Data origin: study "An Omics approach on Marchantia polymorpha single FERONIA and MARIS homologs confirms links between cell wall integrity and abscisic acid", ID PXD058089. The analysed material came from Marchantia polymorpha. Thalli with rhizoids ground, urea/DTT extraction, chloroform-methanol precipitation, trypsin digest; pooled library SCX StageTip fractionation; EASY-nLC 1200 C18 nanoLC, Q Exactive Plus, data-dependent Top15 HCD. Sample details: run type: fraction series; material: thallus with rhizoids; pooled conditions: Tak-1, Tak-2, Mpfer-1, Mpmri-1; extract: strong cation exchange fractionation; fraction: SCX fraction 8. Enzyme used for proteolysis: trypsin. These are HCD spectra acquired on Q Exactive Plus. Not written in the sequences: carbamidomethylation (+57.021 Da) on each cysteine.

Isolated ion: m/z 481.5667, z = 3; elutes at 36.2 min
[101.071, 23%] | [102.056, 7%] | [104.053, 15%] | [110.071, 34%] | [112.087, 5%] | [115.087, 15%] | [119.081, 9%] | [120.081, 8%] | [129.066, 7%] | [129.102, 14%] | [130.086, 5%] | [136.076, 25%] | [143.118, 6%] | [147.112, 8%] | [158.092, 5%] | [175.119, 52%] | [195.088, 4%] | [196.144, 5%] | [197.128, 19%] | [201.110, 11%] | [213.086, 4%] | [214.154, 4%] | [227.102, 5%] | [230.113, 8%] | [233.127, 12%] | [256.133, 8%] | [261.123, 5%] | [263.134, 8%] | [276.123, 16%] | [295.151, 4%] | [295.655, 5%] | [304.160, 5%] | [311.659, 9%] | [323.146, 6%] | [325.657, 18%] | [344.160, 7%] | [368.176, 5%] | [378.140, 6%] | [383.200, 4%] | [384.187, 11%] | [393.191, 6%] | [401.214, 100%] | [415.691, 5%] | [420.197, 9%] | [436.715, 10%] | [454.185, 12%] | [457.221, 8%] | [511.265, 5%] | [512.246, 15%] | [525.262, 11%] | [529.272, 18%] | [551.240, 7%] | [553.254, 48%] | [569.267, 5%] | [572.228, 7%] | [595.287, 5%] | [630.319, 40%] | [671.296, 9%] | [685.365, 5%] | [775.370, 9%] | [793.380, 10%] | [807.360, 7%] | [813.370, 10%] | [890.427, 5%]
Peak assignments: 101.071 -> a2, 102.056 -> Imm-E, 104.053 -> Imm-M, 110.071 -> Imm-H, 112.087 -> Imm-R-17, 129.066 -> b2, 136.076 -> Imm-Y, 158.092 -> a3, 175.119 -> y1, 195.088 -> internal GH, 197.128 -> internal VP, 201.110 -> y3^2, 227.102 -> internal PE, 230.113 -> internal TQ, 233.127 -> internal PY-28, 256.133 -> y4-18^2, 261.123 -> internal PY, 295.151 -> a4, 304.160 -> y2, 323.146 -> b4, 325.657 -> b7^2, 368.176 -> internal HMV, 383.200 -> y3-18, 384.187 -> y3-17, 401.214 -> y3, 436.715 -> y7-18^2, 454.185 -> b5, 511.265 -> y4-18, 512.246 -> y4-17, 525.262 -> a6, 529.272 -> y4, 553.254 -> b6, 630.319 -> y5, 775.370 -> y6-18, 793.380 -> y6, 813.370 -> b8, 890.427 -> y7
Best candidate: GAGHMVPYTQPER
Estimated confidence: confident
Theoretical neutral mass: 1441.6772 Da
Intensity explained: 74%
Cleavages seen: 10 of 12
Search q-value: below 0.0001
Precursor neutral mass: 1441.678 Da